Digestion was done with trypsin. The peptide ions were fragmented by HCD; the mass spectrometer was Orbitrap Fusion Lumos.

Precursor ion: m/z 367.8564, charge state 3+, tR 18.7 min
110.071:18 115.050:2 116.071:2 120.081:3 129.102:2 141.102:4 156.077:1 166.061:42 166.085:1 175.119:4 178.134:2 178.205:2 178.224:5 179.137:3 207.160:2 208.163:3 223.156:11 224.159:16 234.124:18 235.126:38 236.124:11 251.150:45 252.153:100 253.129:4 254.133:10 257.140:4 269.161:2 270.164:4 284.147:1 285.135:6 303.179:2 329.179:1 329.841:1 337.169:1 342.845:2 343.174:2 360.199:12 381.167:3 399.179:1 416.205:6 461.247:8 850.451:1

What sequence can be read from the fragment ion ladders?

The precursor at m/z 367.8564 with charge 3+ has a neutral mass of 1100.547 Da.

y ladder (C-terminus first), start = water + proton (19.018):
y1 175.119: +156.101 = R
y2 303.179: +128.060 = Q
y3 360.199: +57.020 = G
y4 461.247: +101.048 = T
The gap from the last y ion to the whole peptide (MH+) is 640.31, which corresponds to a gap, left open

Here is the b series, read from the N-terminus and starting from a proton (1.007):
b2 285.135: +284.128 = maybe F + H; order not shown
b3 399.179: +114.044 = N

Across the two ladders, b 399.179 to the complement of y 461.247: 242.14 = maybe E + L/I, or K + N; order not shown

What the steps support is <284.128>N<242.14>TGQR; they leave the rest open.

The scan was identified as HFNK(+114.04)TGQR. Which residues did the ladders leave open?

284.128 = HF (calculated 284.127)
242.14 = K(+114.04) (calculated 242.138)
Peptide mass: 1100.548 Da (calculated).

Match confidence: 99%
Ions assigned: {"110.071": "immonium H", "120.081": "immonium F", "175.119": "y1", "257.140": "a2", "285.135": "b2", "303.179": "y2", "343.174": "y3-NH3", "360.199": "y3", "381.167": "b3-H2O", "399.179": "b3", "461.247": "y4"}